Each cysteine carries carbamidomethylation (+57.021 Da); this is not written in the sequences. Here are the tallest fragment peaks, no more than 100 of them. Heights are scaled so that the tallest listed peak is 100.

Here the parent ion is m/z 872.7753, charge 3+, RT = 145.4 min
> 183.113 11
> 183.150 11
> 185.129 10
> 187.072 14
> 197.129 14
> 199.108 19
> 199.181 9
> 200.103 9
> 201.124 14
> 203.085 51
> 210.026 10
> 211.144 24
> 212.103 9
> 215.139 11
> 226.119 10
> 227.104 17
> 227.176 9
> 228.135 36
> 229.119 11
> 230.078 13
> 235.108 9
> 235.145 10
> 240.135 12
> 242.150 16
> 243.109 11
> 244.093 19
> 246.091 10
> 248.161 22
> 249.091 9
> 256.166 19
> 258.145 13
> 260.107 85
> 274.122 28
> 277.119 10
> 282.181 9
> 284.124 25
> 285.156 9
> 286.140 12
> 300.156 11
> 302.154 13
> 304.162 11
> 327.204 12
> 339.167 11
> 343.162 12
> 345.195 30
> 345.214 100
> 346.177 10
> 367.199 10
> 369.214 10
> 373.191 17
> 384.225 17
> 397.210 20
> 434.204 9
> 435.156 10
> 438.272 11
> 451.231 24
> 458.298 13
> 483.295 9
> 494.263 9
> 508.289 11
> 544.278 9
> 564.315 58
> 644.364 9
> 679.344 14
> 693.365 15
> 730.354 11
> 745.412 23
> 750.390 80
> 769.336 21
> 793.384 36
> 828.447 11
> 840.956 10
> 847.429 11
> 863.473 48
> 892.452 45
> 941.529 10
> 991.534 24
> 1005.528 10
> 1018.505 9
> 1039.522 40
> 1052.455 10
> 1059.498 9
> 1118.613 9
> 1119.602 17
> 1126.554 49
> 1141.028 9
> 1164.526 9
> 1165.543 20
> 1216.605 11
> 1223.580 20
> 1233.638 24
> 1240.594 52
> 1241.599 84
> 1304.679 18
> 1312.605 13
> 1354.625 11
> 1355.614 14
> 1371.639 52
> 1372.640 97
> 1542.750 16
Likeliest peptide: AN[Deamidated]GGEEPLPEGIFWLLM[Oxidation]TGEIPTK (0.95)
Modifications: deamidation on N2 and oxidation on M17
Calculated mass: 2615.2829 Da
Mass error: +8.1 ppm
Bond coverage: 14 of 23
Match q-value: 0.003
Measured neutral mass: 2615.304 Da
Stretches of unproven order: A1-N2, G4-L8, P9-G11, G19-E20, T23-K24
Ions assigned: {"187.072": "b_2", "244.093": "b_3", "248.161": "y_2", "327.204": "y_3-H2O", "345.214": "y_3", "458.298": "y_4", "494.263": "y_9-H2O++", "644.364": "y_6", "745.412": "y_7", "769.336": "b_8", "828.447": "y_8-CH4SO", "892.452": "y_8", "941.529": "y_9-CH4SO", "1005.528": "y_9", "1052.455": "b_11", "1118.613": "y_10", "1165.543": "b_12", "1304.679": "y_11", "1312.605": "b_13"}

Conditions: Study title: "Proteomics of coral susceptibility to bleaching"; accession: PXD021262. Experimental condition: organism: Montipora capitata; material: coral tissue and skeletal matrix. Protein digestion was performed with trypsin. Peptides were fragmented with HCD and the spectra were recorded on Q Exactive.